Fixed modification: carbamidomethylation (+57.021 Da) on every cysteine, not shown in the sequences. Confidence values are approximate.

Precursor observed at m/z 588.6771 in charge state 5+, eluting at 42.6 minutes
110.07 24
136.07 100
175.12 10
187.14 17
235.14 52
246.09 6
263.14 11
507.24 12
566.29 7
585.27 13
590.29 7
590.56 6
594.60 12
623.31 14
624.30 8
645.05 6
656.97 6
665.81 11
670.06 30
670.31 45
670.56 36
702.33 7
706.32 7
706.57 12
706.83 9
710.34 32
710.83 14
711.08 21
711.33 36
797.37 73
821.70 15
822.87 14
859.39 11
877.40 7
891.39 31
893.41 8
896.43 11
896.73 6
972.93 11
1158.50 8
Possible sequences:
  VYTLNEDRQWDDRGTGHVSSGYVER: strong, 90%
Intensity explained: 53%; Cleavages seen: 11 of 24; Taxon: Homo sapiens; Residues whose order the peaks leave open: V1-Y2, N5-D7, R8-D11, D12-H17, Y22-E24
Fragment matches: 110.07 = imm(H) | 136.07 = imm(Y) | 175.12 = y1 | 235.14 = a2 | 263.14 = b2 | 507.24 = y14^3+ | 566.29 = y4 | 585.27 = prec-NH3^5+ | 623.31 = y5 | 702.33 = y18^3+ | 710.34 = y6 | 710.83 = b11^2+ | 797.37 = y7 | 821.70 = y21^3+ | 859.39 = y22^3+ | 896.43 = y8

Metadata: The sample was taken from Homo sapiens. Recorded for this sample: extract: whole proteome; method: triplex SILAC (light/medium/heavy), basic reversed-phase fractionation, Q Exactive; silac mix: light lenalidomide 1 uM, medium lenalidomide 10 uM, heavy DMSO; fraction: 23. The enzyme used for digestion was trypsin. How were the ions fragmented? By HCD.